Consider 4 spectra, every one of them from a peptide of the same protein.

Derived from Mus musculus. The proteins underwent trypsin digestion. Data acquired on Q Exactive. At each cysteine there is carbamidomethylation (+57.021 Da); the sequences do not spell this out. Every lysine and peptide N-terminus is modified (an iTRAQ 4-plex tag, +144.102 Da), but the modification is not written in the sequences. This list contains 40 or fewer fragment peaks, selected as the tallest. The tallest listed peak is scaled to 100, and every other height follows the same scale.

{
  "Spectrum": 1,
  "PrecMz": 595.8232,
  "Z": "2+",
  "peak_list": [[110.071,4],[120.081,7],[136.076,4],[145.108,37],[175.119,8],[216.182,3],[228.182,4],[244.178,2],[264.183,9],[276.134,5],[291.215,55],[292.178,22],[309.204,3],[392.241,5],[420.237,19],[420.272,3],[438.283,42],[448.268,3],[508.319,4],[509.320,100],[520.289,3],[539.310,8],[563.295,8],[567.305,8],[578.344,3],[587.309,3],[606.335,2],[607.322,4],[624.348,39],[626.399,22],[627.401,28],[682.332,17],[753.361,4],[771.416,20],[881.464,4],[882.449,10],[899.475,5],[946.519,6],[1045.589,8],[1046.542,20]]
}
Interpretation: FQFN(+0.98)AFK - 0.99
Annotated peaks: 291.215 (y1); 438.283 (y2); 509.320 (y3); 624.348 (y4); 771.416 (y5); 899.475 (y6); 292.178 (b1); 420.237 (b2); 567.305 (b3); 682.332 (b4); 420.272 (y2-H2O); 606.335 (y4-H2O); 607.322 (y4-NH3); 882.449 (y6-NH3); 264.183 (a1); 392.241 (a2); 539.310 (a3); 587.309 (parent-NH3++); 276.134 (internal QF); 120.081 (imm. F); 145.108 (whole tag)

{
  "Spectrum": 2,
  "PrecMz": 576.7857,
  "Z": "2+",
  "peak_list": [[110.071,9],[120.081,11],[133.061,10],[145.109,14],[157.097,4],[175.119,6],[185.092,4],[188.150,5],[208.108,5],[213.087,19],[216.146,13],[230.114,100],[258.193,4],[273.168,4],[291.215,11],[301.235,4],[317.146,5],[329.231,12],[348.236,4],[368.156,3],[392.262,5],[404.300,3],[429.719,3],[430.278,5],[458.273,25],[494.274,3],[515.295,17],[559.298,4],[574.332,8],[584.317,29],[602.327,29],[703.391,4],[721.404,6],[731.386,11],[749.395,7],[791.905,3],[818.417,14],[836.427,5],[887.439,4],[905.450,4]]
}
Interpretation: ALEGSFSSPN - 0.99
Annotated peaks: 133.061 (y1); 230.114 (y2); 317.146 (y3); 216.146 (b1); 329.231 (b2); 458.273 (b3); 515.295 (b4); 602.327 (b5); 749.395 (b6); 836.427 (b7); 213.087 (y2-NH3); 584.317 (b5-H2O); 731.386 (b6-H2O); 818.417 (b7-H2O); 905.450 (b8-H2O); 188.150 (a1); 301.235 (a2); 430.278 (a3); 574.332 (a5); 721.404 (a6); 157.097 (internal SP-CO); 185.092 (internal SP); 120.081 (imm. F); 145.109 (whole tag)

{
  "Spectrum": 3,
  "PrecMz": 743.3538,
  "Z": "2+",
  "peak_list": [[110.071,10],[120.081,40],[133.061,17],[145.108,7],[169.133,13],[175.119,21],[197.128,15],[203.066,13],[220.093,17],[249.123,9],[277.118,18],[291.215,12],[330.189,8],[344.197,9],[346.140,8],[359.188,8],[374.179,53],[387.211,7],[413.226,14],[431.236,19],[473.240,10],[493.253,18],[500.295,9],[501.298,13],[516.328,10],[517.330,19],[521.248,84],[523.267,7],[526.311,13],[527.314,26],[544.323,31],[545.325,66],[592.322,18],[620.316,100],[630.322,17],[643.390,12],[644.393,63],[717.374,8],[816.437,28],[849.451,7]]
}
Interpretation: NDFVPVFESSSN - 0.99
Annotated peaks: 133.061 (y1); 220.093 (y2); 374.179 (b2); 521.248 (b3); 620.316 (b4); 717.374 (b5); 816.437 (b6); 203.066 (y2-NH3); 493.253 (a3); 592.322 (a4); 169.133 (internal VP-CO); 197.128 (internal VP); 249.123 (internal FE-CO); 277.118 (internal FE); 344.197 (internal FVP); 473.240 (internal PVFE); 120.081 (imm. F); 145.108 (whole tag)

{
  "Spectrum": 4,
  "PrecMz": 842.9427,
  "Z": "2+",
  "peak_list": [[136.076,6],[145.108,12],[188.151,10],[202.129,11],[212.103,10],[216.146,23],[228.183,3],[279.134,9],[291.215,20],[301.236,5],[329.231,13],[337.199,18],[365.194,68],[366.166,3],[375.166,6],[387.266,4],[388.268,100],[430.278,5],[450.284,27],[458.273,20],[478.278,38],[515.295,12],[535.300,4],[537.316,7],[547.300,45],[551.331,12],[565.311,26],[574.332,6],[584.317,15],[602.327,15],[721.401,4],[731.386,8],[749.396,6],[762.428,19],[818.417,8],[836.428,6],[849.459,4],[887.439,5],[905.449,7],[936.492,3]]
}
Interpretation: ALEGSFSSPNYPK - 0.99
Annotated peaks: 291.215 (y1); 388.268 (y2); 551.331 (y3); 762.428 (y5); 849.459 (y6); 936.492 (y7); 216.146 (b1); 329.231 (b2); 458.273 (b3); 515.295 (b4); 602.327 (b5); 749.396 (b6); 836.428 (b7); 584.317 (b5-H2O); 731.386 (b6-H2O); 818.417 (b7-H2O); 905.449 (b8-H2O); 188.151 (a1); 301.236 (a2); 430.278 (a3); 574.332 (a5); 721.401 (a6); 212.103 (internal PN); 375.166 (internal PNY); 136.076 (imm. Y); 145.108 (whole tag)

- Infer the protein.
  CUB and zona pellucida-like domain-containing protein 1 (Cuzd1, P70412).

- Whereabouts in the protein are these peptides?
  NDFVPVFESSSN (110-121), ALEGSFSSPN (160-169), ALEGSFSSPNYPK (160-172), FQFNAFK (480-486).

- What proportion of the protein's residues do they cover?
  Coverage by residue: 32 of 607 (5%).